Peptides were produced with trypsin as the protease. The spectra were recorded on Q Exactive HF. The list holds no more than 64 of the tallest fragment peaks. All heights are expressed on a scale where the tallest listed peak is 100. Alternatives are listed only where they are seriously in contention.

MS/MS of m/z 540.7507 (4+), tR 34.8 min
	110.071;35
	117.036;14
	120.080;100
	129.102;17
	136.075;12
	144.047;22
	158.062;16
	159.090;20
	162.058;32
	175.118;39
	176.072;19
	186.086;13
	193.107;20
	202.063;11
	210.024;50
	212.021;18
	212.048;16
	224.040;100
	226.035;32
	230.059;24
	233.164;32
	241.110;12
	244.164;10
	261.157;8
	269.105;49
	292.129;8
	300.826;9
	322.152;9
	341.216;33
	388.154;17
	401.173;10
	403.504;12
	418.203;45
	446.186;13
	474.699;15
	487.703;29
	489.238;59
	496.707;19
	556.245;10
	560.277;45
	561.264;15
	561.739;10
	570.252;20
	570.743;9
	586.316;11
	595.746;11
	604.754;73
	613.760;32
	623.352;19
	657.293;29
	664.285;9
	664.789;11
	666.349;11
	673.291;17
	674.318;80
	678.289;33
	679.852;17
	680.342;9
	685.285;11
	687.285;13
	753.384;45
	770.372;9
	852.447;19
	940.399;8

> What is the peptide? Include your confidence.
HMHGFGSHTFSFINAANER [confident, 99%]

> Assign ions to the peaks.
110.07 [Imm-H]; 120.08 [Imm-F]; 175.12 [y1+]; 186.09 [internal NA]; 233.16 [internal FI-CO]; 241.11 [a2+]; 261.16 [internal FI]; 269.11 [b2+]; 292.13 [internal FGS]; 388.15 [b3-H2O+]; 401.17 [y3-NH3+]; 418.20 [y3+]; 446.19 [b8++]; 487.70 [b9-H2O++]; 489.24 [y4+]; 496.71 [b9++]; 560.28 [y5+]; 604.75 [b11-H2O++]; 613.76 [b11++]; 657.29 [y6-NH3+]; 674.32 [y6+]; 678.29 [b12-H2O++]; 687.29 [b12++]; 770.37 [y7-NH3+]

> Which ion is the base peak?
Ion Imm-F is the peak at m/z 120.080: the immonium ion of phenylalanine.

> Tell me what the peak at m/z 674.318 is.
That's y6+ at m/z 674.318, in other words the last 6 residues (NAANER), charge 1+.

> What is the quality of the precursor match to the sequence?
Referenced to the computed m/z of 540.7512, the error is -0.9 ppm.